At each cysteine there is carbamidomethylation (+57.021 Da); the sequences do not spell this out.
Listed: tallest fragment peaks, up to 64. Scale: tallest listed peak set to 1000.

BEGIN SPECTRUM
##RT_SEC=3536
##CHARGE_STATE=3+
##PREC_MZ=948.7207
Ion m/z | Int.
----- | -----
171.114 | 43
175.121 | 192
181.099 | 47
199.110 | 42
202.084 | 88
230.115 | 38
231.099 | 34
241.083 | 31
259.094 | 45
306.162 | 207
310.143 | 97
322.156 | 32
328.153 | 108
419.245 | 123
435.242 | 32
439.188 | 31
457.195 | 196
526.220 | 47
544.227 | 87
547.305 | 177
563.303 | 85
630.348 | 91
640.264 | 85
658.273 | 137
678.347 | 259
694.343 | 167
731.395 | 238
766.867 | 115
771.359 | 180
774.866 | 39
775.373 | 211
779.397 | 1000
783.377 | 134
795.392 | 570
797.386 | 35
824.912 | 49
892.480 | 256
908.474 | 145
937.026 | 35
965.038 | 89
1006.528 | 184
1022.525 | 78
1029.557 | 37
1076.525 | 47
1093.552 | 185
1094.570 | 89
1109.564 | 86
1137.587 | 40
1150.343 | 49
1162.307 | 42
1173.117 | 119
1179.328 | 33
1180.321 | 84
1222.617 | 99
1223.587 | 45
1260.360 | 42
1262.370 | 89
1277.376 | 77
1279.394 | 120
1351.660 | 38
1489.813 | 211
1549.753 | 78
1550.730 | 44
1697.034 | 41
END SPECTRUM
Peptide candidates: {"GCCN(deam)DEGLECVPTEESNITMQIMR": 0.65, "GCCNDEGLECVPTEESNITMQIMR with an M+1 precursor": 0.25}
The extra dalton could be deamidation or an isotope peak.
Protein match: Vascular endothelial growth factor A, long form (VEGFA, P15692); Taxon: Homo sapiens; Observed mass: 2843.140 Da
Fragment matches under the best match: [(175.121, "y(1)"), (306.162, "y(2)"), (419.245, "y(3)"), (547.305, "y(4)"), (678.347, "y(5)"), (779.397, "y(6)"), (892.480, "y(7)"), (1006.528, "y(8)"), (1093.552, "y(9)"), (1222.617, "y(10)"), (1351.660, "y(11)"), (1549.753, "y(13)"), (775.373, "y(13)++"), (824.912, "y(14)++"), (1076.525, "y(9)-NH3"), (766.867, "y(13)-NH3++"), (171.114, "int GL"), (181.099, "int PT-H2O"), (199.110, "int PT"), (202.084, "int SN"), (231.099, "int TE"), (241.083, "int EE-H2O"), (259.094, "int EE"), (310.143, "int PTE-H2O"), (328.153, "int PTE"), (457.195, "int PTEE"), (544.227, "int PTEES"), (658.273, "int PTEESN")]

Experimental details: The sample material stems from Homo sapiens. Fragmentation | HCD.